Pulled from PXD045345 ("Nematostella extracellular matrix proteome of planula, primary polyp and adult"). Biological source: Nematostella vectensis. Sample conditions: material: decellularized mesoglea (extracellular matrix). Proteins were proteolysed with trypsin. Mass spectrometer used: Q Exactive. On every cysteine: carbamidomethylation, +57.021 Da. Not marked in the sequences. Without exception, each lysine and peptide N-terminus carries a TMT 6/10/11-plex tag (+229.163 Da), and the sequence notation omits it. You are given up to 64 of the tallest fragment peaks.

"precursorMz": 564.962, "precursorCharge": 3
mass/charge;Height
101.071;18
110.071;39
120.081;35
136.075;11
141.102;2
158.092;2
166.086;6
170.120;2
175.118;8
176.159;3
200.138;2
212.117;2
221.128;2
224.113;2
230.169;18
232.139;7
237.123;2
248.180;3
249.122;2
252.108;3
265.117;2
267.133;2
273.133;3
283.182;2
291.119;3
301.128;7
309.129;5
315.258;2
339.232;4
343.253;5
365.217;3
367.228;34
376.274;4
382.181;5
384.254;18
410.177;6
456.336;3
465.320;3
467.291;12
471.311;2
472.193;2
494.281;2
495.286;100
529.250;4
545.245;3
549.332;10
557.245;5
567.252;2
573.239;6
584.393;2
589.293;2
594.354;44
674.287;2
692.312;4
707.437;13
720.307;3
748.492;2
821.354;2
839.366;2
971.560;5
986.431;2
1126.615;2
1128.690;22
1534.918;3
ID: HQVLFTGNHYTF (0.99)
PTMs: only the fixed ones; Formula: C77[13C]4H114N19[15N]O20; Theoretical neutral mass: 1691.8623 Da; Share of listed intensity explained: 72%; Bonds covered: 8 of 11; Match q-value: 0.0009; Peptide ends: one end was not made by the enzyme; Residues whose order the peaks leave open: T6-N8, H9-Y10
Annotation:
| m/z | ion |
|---|---|
| 166.086 | y1 |
| 267.133 | y2 |
| 567.252 | y4 |
| 839.366 | y7 |
| 986.431 | y8 |
| 367.228 | b1 |
| 495.286 | b2 |
| 594.354 | b3 |
| 707.437 | b4 |
| 1126.615 | b8 |
| 249.122 | y2-H2O |
| 720.307 | y6-H2O |
| 821.354 | y7-H2O |
| 339.232 | a1 |
| 467.291 | a2 |
| 224.113 | NH-CO internal |
| 237.123 | YT-CO internal |
| 252.108 | NH internal |
| 265.117 | YT internal |
| 273.133 | HY-CO internal |
| 301.128 | HY internal |
| 309.129 | GNH internal |
| 410.177 | TGNH internal |
| 472.193 | GNHY internal |
| 101.071 | imm(Q) |
| 110.071 | imm(H) |
| 120.081 | imm(F) |
| 136.075 | imm(Y) |
| 230.169 | whole tag |